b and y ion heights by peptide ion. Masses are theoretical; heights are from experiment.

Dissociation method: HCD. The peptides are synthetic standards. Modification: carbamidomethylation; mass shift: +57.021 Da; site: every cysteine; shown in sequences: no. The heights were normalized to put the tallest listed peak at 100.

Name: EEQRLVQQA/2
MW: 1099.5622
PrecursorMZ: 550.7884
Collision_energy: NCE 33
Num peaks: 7
218.114 25 y2+
543.252 26 b4+
656.336 30 b5+
714.426 8 y6+
755.405 90 b6+
842.484 18 y7+
883.463 100 b7+

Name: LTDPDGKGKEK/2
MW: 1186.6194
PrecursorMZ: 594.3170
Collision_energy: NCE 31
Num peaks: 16
147.113 40 y1+
215.139 33 b2+
276.155 8 y2+
330.166 14 b3+
404.250 5 y3+
429.738 100 y8++
461.272 8 y4+
487.251 40 y9++
537.775 33 y10++
589.367 3 y5+
646.388 18 y6+
761.415 9 y7+
858.468 72 y8+
973.495 24 y9+
1041.521 6 b10+
1074.543 7 y10+

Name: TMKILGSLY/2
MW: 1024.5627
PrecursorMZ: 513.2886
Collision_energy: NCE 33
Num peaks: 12
182.081 100 y1+
233.095 3 b2+
295.165 23 y2+
361.190 5 b3+
474.274 18 b4+
552.303 3 y5+
587.359 9 b5+
644.380 6 b6+
731.412 36 b7+
793.482 17 y7+
844.496 13 b8+
924.522 4 y8+

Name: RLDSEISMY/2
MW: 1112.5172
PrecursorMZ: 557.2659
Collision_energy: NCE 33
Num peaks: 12
182.081 70 y1+
270.192 1 b2+
301.151 1 b5++
313.122 20 y2+
385.219 12 b3+
400.154 2 y3+
401.209 10 b7++
472.251 5 b4+
601.294 73 b5+
714.378 42 b6+
801.410 100 b7+
932.451 45 b8+

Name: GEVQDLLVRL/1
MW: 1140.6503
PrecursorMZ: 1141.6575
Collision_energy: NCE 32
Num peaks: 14
187.071 3 b2+
286.140 7 b3+
288.203 7 y2+
387.271 5 y3+
414.198 4 b4+
500.355 18 y4+
529.225 12 b5+
613.440 100 y5+
642.309 18 b6+
728.466 7 y6+
755.393 16 b7+
854.462 7 b8+
955.594 37 y8+
1010.563 18 b9+

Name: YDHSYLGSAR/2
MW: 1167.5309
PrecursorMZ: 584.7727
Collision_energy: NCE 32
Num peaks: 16
175.119 10 y1+
246.156 2 y2+
279.098 3 b2+
333.188 2 y3+
390.210 28 y4+
416.156 26 b3+
445.728 74 y8++
503.188 2 b4+
503.241 8 y9++
503.294 20 y5+
666.252 3 b5+
666.357 51 y6+
753.389 100 y7+
779.336 3 b6+
890.448 13 y8+
1005.475 3 y9+

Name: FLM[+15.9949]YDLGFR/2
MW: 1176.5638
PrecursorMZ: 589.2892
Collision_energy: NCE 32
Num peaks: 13
175.119 9 y1+
261.160 29 b2+
322.187 3 y2+
379.209 21 y3+
408.195 16 b3+
459.213 11 y7++
492.293 55 y4+
515.755 8 y8++
607.320 37 y5+
686.285 1 b5+
770.383 100 y6+
917.419 74 y7+
1030.503 6 y8+